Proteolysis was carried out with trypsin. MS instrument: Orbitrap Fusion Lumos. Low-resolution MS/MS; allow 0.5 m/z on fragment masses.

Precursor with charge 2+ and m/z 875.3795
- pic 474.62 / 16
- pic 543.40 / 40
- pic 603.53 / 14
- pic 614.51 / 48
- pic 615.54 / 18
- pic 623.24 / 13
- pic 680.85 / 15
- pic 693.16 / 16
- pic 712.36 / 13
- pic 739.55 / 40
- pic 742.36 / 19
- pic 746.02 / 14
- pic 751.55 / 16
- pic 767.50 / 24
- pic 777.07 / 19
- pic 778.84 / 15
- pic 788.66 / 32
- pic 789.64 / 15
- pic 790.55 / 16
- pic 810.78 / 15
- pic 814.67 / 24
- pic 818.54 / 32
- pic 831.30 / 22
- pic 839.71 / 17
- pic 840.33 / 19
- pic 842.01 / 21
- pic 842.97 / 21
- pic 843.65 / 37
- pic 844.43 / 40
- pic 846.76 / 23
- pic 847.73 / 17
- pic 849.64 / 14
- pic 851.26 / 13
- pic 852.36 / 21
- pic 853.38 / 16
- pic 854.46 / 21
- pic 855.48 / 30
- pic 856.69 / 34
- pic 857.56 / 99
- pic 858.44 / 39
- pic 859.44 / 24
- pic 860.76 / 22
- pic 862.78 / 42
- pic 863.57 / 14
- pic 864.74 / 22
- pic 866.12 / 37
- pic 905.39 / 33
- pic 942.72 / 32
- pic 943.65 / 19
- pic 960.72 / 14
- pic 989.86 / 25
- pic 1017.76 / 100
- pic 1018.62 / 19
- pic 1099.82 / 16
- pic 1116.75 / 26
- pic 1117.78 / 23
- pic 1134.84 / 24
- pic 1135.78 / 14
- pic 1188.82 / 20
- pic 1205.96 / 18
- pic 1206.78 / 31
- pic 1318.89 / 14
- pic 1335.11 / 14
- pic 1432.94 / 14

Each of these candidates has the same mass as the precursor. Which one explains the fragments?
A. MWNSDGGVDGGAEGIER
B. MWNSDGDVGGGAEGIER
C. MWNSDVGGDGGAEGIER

(C)
b and y ions that find a matching peak: 7 for A, 7 for B and 10 for C.

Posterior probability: 99%
Peak labels: 474.62: y4, 603.53: y5, 788.66: y8, 789.64: y8 iso1, 790.55: b7, 866.12: precursor-H2O++, 960.72: y10, 1017.76: y11, 1018.62: y11 iso1, 1116.75: y12, 1117.78: y12 iso1, 1318.89: y14, 1432.94: y15